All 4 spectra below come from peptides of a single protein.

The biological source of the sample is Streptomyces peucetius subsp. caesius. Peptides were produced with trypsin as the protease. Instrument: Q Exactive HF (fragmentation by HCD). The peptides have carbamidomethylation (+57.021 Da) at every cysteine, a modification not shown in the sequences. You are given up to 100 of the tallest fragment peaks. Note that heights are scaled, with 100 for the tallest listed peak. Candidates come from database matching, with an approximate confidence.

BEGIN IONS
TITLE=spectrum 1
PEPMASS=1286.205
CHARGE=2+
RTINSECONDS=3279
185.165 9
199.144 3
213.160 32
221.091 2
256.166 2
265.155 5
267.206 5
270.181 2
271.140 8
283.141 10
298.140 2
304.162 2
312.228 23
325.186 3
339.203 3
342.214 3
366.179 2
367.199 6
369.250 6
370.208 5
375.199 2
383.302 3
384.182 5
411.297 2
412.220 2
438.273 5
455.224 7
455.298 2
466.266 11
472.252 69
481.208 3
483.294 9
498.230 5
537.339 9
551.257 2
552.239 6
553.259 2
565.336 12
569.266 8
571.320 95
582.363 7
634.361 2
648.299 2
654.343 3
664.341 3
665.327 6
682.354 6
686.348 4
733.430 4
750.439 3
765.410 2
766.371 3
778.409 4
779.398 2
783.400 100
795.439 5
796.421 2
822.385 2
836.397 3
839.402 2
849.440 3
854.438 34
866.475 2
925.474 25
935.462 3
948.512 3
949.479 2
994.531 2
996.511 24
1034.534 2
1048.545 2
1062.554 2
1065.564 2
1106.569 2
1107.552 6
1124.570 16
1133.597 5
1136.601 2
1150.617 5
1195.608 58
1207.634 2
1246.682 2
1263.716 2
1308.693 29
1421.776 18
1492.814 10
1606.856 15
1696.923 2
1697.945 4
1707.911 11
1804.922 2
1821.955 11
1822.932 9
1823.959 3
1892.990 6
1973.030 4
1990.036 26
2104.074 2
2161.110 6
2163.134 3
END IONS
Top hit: VLVVGNPANTNALIAQAAAPDVPAER (confident, 99%)
Fragment assignments:
304.162 y2 +ER
375.199 y3 +A
472.252 y4 +P
571.320 y5 +V
686.348 y6 +D
783.400 y7 +P
854.438 y8 +A
925.474 y9 +A
996.511 y10 +A
1124.570 y11 +Q
1195.608 y12 +A
1308.693 y13 +I
1421.776 y14 +L
1492.814 y15 +A
1606.856 y16 +N
1707.911 y17 +T
1821.955 y18 +N
1892.990 y19 +A
1990.036 y20 +P
2104.074 y21 +N
2161.110 y22 +G
213.160 b2 +VL
312.228 b3 +V
411.297 b4 +V
582.363 b6 +GN
1150.617 b12
1263.716 b13 +L
455.224 y4-NH3
766.371 y7-NH3
1106.569 y11-H2O
1107.552 y11-NH3
1804.922 y18-NH3
565.336 b6-NH3
733.430 b8-NH3
948.512 b10-NH3
1062.554 b11-NH3
1133.597 b12-NH3
1246.682 b13-NH3
185.165 a2
383.302 a4
199.144 VV internal
256.166 VVG internal
271.140 VGN internal
283.141 NPA internal
298.140 PAE internal
369.250 LVVG internal
370.208 VVGN internal
498.230 PANTN internal
569.266 PANTNA internal

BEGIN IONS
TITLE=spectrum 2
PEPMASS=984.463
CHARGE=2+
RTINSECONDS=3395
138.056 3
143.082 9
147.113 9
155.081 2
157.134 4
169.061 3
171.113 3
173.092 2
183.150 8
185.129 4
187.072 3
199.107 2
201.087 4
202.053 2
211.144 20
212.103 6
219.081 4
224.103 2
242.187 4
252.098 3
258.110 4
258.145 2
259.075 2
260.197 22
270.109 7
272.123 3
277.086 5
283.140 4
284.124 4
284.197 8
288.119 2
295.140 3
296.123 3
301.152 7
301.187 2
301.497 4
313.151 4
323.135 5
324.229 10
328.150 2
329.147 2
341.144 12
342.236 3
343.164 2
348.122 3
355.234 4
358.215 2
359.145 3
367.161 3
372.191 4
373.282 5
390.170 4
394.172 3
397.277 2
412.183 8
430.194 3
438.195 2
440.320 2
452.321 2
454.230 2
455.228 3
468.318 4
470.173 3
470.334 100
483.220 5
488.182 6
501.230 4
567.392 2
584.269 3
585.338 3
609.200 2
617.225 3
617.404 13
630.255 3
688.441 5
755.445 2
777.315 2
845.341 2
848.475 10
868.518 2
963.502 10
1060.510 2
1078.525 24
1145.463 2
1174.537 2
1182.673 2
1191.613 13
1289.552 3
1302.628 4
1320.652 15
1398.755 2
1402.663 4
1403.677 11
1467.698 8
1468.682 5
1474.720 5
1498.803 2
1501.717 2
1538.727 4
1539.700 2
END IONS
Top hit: AAEGTAM[Oxidation]ELDDCAFPLLK (confident, 99%)
Fragment assignments:
147.113 y1 +K
260.197 y2 +L
373.282 y3 +L
470.334 y4 +P
617.404 y5 +F
688.441 y6 +A
848.475 y7 +C
963.502 y8 +D
1078.525 y9 +D
1191.613 y10 +L
1320.652 y11 +E
1467.698 y12 +M[Oxidation]
1538.727 y13 +A
143.082 b2 +AA
272.123 b3 +E
329.147 b4 +G
430.194 b5 +T
501.230 b6 +A
777.315 b8 +M[Oxidation]E
242.187 y2-H2O
452.321 y4-H2O
1060.510 y9-H2O
1474.720 y13-CH4SO
412.183 b5-H2O
483.220 b6-H2O
584.269 b7-CH4SO
630.255 b7-H2O
155.081 TA-H2O internal
169.061 EG-H2O internal
173.092 TA internal
183.150 PL-CO internal
187.072 EG internal
201.087 AE internal
211.144 PL internal
219.081 AM[Oxidation] internal
258.110 AEG internal
259.075 M[Oxidation]E-H2O internal
270.109 EGT-H2O internal
277.086 M[Oxidation]E internal
288.119 EGT internal
324.229 PLL internal
348.122 AM[Oxidation]E internal
358.215 FPL internal
390.170 M[Oxidation]EL internal
Likely also present: NSVAVVTDGSAVLGLGNIGPK (2+), giving b3 301.152, y3 301.187, b4 372.191, y6 585.338, y8 755.445, y15 1398.755

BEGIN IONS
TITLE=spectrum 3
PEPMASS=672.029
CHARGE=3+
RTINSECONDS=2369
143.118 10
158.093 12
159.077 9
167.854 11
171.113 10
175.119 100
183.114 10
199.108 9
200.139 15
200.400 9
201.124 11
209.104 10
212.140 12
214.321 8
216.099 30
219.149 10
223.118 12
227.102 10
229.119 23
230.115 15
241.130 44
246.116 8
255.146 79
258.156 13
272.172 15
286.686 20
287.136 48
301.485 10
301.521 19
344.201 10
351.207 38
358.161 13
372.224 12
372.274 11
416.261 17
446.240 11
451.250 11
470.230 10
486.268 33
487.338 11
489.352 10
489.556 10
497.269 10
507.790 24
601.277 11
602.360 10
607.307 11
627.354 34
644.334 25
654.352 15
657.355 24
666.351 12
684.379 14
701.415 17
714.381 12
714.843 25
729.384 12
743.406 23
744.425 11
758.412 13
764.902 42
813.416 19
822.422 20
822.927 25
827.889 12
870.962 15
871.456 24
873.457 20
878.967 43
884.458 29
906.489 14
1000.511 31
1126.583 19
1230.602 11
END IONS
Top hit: TRIDASVQELAEERAAVR (confident, 99%)
Fragment assignments:
175.119 y1 +R
416.261 y4 +AAV
286.686 y5^2 +R
701.415 y6 +E
351.207 y6^2
451.250 y8^2 +AE
507.790 y9^2 +L
729.384 y13^2
764.902 y14^2 +A
822.422 y15^2 +D
878.967 y16^2 +I
258.156 b2 +TR
486.268 b4 +ID
644.334 b6 +AS
743.406 b7 +V
871.456 b8 +Q
1000.511 b9 +E
870.962 b16^2
158.093 y1-NH3
684.379 y6-NH3
813.416 y7-NH3
884.458 y8-NH3
1126.583 y10-NH3
241.130 b2-NH3
666.351 precursor-NH3^3
143.118 AV-CO internal
159.077 AS internal
171.113 AV internal
201.124 ID-CO internal
229.119 ID internal
822.927 y15^2 M+1

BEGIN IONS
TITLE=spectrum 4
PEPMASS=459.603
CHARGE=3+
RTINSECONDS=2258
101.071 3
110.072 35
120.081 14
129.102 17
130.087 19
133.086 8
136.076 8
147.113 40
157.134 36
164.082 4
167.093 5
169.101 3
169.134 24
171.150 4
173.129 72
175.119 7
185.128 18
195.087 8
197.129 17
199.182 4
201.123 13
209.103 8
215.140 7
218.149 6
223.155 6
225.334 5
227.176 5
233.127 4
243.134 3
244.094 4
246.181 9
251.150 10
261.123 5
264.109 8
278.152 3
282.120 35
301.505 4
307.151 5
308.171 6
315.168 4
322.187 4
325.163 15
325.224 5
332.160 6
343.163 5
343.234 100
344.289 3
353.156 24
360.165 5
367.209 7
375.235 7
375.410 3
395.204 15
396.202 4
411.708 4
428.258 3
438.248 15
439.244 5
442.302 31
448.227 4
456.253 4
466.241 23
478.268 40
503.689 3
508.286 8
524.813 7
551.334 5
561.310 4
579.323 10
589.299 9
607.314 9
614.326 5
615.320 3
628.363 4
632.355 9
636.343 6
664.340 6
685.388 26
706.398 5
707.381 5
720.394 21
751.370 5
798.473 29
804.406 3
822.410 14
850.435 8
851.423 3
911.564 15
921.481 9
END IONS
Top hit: IASGHLLGADVPVK (confident, 99%)
Fragment assignments:
147.113 y1 +K
246.181 y2 +V
343.234 y3 +P
442.302 y4 +V
628.363 y6 +AD
685.388 y7 +G
798.473 y8 +L
911.564 y9 +L
524.813 y10^2 +H
632.355 y13^2 +ASG
185.128 b2 +IA
466.241 b5 +SGH
579.323 b6 +L
129.102 y1-H2O
130.087 y1-NH3
325.224 y3-H2O
448.227 b5-H2O
561.310 b6-H2O
157.134 a2
438.248 a5
551.334 a6
244.094 GAD internal
264.109 SGH-H2O internal
282.120 SGH internal
308.171 GHL internal
343.163 GADV internal
353.156 ASGH internal
395.204 SGHL internal
110.072 imm H

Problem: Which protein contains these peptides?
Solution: Malate dehydrogenase (mdh, A0ABY6IAB7).

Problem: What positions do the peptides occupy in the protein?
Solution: IASGHLLGADVPVK (25-38), AAEGTAMELDDCAFPLLK (50-67), VLVVGNPANTNALIAQAAAPDVPAER (127-152), TRIDASVQELAEERAAVR (307-324).

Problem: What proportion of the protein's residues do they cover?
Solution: Together they cover 76 out of 329 residues (23%).